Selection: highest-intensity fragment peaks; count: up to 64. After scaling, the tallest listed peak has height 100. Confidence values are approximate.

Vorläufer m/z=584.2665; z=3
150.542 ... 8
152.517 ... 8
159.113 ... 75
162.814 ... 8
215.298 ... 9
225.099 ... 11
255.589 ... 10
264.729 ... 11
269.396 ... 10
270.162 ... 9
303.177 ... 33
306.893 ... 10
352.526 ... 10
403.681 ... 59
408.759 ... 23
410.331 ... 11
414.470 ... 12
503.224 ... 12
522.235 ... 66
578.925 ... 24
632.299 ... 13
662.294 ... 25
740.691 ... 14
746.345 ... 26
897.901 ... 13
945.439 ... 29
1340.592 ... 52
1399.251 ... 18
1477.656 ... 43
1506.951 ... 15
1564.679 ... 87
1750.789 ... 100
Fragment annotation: 303.18 y2 +QR | 632.30 y5 +AEE | 746.35 y6 +N | 945.44 y8 +AQ | 1340.59 y12 | 1477.66 y13 +H | 1564.68 y14 +S | 522.24 y14(3+) | 403.68 b8(2+) | 503.22 b10(2+) +AQ | 662.29 y12-17(2+) | 159.11 a2 | 1750.79 p | 225.10 internal-SH
Assignment: SVSHGSNHAQNAEEQR
Probability: 0.90
Modified residues: none
Molecular formula: C68H107N27O28
Monoisotopic mass: 1749.7779 Da
Precursor error: -0.1 ppm
Matched intensity: 74%
Cleavages seen: 7 of 15
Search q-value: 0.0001
Protein: Protein PRRC2C (Prrc2c, Q3TLH4)
Position in protein: 899-914
Neutral mass: 1749.778 Da
Order not shown by the fragments: S1-V2, G5-H8, A9-Q10, A12-E14, Q15-R16

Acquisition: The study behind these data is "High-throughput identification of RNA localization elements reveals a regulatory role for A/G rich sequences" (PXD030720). This one is from Mus musculus. Experimental condition: material: RNA pull-down eluate from differentiated neuronal cell lysate; extract: desthiobiotinylated RNA affinity purification. Digestion protease: trypsin. The peptides were measured on Q Exactive HF. Fragment m/z values are singly charged equivalents where a charge could be assigned, and as recorded otherwise.